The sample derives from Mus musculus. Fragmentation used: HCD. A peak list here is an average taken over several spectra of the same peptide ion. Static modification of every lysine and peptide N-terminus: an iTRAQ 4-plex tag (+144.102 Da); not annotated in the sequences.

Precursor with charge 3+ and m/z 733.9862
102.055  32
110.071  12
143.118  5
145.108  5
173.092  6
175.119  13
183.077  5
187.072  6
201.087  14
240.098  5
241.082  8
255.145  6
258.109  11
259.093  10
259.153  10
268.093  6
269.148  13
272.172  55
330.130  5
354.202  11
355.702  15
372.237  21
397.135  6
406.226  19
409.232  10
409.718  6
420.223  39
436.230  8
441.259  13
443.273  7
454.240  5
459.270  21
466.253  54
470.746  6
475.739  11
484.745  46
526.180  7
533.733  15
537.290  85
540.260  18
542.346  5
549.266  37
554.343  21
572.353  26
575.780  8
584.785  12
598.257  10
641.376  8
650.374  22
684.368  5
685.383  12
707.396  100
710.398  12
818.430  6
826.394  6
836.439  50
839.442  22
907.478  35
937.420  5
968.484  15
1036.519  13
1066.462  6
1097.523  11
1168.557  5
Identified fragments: y1 +R at 175.12; y2 +P at 272.17; y3 +H at 409.23; y4 +G at 466.25; y5 +A at 537.29; y5^2+ at 269.15; y6 +L at 650.37; y7 +G at 707.40; y7^2+ at 354.20; y8 +E at 836.44; y9 +A at 907.48; y9^2+ at 454.24; y10 +E at 1036.52; b1 +N at 259.15; b2 +I at 372.24; b3 +S at 459.27; b4 +L at 572.35; y2-NH3 at 255.15; y8-H2O at 818.43; y8-H2O^2+ at 409.72; b3-H2O at 441.26; b4-H2O at 554.34; b5-H3PO4 at 641.38; b7-H3PO4 at 937.42; b8-H3PO4 at 1066.46; internal EA-CO at 173.09; internal EA-H2O at 183.08; internal EG at 187.07; internal EA at 201.09; internal AEG-H2O at 240.10; internal EE-H2O at 241.08; internal AEG at 258.11; internal EE at 259.09; internal EEA at 330.13; imm E at 102.06; imm H at 110.07; whole tag at 145.11
ID: NISLS[Phospho]S[Phospho]EEEAEGLAGHPR - confident, 98%
Monoisotopic mass: 2198.9368 Da
Explained intensity: 67%
Protein's organism: Mus musculus